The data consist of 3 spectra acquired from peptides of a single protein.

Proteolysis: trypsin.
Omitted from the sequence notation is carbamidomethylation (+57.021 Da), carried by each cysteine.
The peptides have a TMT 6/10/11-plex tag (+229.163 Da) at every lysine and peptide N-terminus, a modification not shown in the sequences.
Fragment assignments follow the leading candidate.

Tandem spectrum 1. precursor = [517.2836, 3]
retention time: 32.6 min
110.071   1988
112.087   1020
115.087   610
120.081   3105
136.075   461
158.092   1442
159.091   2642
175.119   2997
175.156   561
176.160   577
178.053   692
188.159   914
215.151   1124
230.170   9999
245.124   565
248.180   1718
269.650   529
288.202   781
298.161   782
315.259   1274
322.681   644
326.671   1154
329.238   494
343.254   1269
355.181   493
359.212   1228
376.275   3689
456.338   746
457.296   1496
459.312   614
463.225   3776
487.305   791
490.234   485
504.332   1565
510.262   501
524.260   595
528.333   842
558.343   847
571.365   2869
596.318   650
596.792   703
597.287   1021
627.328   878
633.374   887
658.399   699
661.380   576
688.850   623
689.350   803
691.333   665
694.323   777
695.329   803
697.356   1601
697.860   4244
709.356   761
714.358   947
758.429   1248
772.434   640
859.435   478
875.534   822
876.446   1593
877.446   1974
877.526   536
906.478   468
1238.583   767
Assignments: y1 at 376.275 | y2 at 504.332 | y3 at 633.374 | y5 at 906.478 | y7 2+ at 596.318 | b1 at 359.212 | b3 2+ at 322.681 | y2-NH3 at 487.305 | b3-NH3 at 627.328 | b4-NH3 at 714.358 | immonium R-NH3 at 112.087 | immonium W at 159.091 | tag ion at 230.170
Putative peptide: EERSWEQK
Match probability: 98%

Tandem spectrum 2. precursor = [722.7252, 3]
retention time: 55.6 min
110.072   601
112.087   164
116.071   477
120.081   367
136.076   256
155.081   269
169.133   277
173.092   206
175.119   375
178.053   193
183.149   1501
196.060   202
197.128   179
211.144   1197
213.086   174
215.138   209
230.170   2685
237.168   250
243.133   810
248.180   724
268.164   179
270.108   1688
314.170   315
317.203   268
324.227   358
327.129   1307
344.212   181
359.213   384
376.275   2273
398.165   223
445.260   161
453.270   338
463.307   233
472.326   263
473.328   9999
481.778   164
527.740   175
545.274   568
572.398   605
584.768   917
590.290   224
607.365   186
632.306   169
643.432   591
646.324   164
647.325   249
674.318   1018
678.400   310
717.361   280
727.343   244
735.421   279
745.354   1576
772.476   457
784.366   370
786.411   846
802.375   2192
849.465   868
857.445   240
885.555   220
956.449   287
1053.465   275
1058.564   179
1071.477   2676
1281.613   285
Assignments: y1 at 376.275 | y2 at 473.328 | y2 2+ at 237.168 | y3 at 572.398 | y4 at 643.432 | y5 at 772.476 | y6 at 885.555 | b1 at 359.213 | b3 at 545.274 | b4 at 674.318 | b5 at 745.354 | b6 at 802.375 | b8 at 956.449 | b9 at 1071.477 | b11 at 1281.613 | b5-H2O at 727.343 | b6-H2O at 784.366 | b9-H2O at 1053.465 | a4 at 646.324 | a5 at 717.361 | int(GP) at 155.081 | int(VP-CO) at 169.133 | int(PL-CO) at 183.149 | int(VP) at 197.128 | int(PL) at 211.144 | int(DP) at 213.086 | int(LE-CO) at 215.138 | int(LE) at 243.133 | int(AVP) at 268.164 | int(PGD) at 270.108 | int(LEA) at 314.170 | int(PLL) at 324.227 | int(GPGD) at 327.129 | int(PLLE) at 453.270 | tag ion at 230.170
Putative peptide: EGEEAGPGDPLLEAVPK
Match probability: 99%

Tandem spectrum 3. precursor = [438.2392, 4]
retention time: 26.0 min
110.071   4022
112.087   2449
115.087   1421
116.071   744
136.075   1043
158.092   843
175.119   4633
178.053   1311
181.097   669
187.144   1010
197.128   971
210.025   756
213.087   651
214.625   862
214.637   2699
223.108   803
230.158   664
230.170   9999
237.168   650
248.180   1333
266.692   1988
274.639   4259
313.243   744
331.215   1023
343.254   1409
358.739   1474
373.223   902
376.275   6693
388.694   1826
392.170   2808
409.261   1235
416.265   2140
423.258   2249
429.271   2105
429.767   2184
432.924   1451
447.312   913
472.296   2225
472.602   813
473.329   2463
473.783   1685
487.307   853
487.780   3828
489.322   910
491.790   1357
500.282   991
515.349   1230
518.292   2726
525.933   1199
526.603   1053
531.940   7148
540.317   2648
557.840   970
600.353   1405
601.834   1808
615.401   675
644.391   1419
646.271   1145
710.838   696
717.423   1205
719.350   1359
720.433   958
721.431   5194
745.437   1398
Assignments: y1 at 175.119 | y3 at 392.170 | y4 2+ at 274.639 | y6 2+ at 388.694 | b2 2+ at 358.739 | b3 2+ at 423.258 | b4 2+ at 487.780 | b6 2+ at 601.834 | b8 3+ at 472.602 | y1-NH3 at 158.092 | y5-NH3 at 646.271 | a1 at 331.215 | immonium R-NH3 at 112.087 | tag ion at 230.170
Putative peptide: EKEELDRGCR
Match probability: 99%

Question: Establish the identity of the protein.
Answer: Hsp90 co-chaperone Cdc37 (CDC37, Q16543).

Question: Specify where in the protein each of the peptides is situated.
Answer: EKEELDRGCR (46-55), EERSWEQK (94-101), EGEEAGPGDPLLEAVPK (353-369).

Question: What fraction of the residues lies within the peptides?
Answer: The peptides include 35 of the 378 residues of the protein (9%).